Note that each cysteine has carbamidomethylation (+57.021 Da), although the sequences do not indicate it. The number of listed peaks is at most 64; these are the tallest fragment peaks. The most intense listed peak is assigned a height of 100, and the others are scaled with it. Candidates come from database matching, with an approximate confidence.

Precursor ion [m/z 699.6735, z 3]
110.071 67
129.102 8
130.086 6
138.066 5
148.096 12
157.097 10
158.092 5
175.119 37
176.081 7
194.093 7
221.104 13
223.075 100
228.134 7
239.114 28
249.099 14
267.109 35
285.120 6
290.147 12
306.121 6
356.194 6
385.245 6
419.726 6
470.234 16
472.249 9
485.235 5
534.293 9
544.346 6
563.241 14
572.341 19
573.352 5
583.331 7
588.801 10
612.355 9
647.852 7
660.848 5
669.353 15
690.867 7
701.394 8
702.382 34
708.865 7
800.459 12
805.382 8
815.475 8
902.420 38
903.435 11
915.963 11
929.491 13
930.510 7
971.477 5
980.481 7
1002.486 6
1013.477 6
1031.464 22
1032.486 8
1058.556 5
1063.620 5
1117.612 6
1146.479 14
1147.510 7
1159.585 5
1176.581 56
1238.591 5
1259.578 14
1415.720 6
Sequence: HESGASIK(+28.03)IDEPLEGSEDR 85%
Modified residues: dimethylation on K8; Molecular formula: C87H141N25O35; Theoretical neutral mass: 2096.0022 Da; Bond coverage: 12 of 18; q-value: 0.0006
Peak identities: 110.071 (imm. H), 902.420 (y8), 175.119 (y1), 267.109 (b2), 239.114 (a2), 1031.464 (y9), 563.241 (y5), 249.099 (b2-H2O), 1146.479 (y10), 1259.578 (y11), 290.147 (y2), 915.963 (y17^2+), 805.382 (y7), 980.481 (y18^2+), 385.245 (K(+28.03)ID internal), 419.726 (b8^2+), 1415.720 (y12), 285.120 (b6^2+), 971.477 (y18-H2O^2+), 158.092 (y1-NH3)

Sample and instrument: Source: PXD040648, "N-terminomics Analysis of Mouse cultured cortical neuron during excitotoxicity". This one is from Mus musculus. Conditions of this sample: strain: C57BL/6; material: primary cortical neurons (embryonic, 7 days in vitro); medium: neurobasal medium with B27; extract: N-terminal peptide enrichment (TAILS); fraction: fraction 1. Digest: trypsin. Mass spectrometer LTQ Orbitrap, fragmentation HCD.